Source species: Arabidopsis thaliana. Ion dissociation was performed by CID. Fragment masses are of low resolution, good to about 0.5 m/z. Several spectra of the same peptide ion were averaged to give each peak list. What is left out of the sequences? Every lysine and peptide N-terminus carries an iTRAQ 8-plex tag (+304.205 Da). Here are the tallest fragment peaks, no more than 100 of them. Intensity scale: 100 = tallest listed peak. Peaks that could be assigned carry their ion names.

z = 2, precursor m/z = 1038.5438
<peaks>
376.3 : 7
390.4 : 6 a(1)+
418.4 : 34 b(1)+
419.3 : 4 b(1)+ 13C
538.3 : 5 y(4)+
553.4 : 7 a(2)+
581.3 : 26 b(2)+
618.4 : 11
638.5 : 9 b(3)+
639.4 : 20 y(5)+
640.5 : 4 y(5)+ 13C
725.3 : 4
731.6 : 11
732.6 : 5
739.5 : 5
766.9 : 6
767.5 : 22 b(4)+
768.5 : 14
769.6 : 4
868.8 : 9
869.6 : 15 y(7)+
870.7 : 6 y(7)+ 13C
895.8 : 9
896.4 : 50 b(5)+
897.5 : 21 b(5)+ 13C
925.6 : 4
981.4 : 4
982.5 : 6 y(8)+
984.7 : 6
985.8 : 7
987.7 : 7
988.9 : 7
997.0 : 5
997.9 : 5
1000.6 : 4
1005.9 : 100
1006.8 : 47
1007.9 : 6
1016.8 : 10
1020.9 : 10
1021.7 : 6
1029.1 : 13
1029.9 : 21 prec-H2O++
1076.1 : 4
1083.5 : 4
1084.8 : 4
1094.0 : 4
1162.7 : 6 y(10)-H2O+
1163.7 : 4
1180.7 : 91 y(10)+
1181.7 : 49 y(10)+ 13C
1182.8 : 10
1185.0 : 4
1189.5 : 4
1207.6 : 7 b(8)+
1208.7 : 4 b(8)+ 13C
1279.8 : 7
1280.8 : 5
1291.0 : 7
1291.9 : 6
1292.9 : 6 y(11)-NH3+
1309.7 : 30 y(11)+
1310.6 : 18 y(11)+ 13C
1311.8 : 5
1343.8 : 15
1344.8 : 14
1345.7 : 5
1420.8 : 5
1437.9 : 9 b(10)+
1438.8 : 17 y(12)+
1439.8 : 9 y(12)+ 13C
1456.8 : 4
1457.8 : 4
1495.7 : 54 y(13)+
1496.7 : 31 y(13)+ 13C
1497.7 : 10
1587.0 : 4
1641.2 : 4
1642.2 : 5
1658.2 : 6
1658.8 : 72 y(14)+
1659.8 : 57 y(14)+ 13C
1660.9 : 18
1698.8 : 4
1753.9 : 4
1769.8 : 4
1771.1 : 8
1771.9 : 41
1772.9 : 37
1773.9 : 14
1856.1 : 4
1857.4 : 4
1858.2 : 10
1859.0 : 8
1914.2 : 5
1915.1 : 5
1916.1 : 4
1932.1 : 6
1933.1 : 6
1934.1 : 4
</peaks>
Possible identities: {"LYGEEPTLTETSLYR": "99%"}
Elemental formula: C86[13C]7H146N21[15N]O31 | Calculated mass: 2075.0730 Da | Species: Arabidopsis thaliana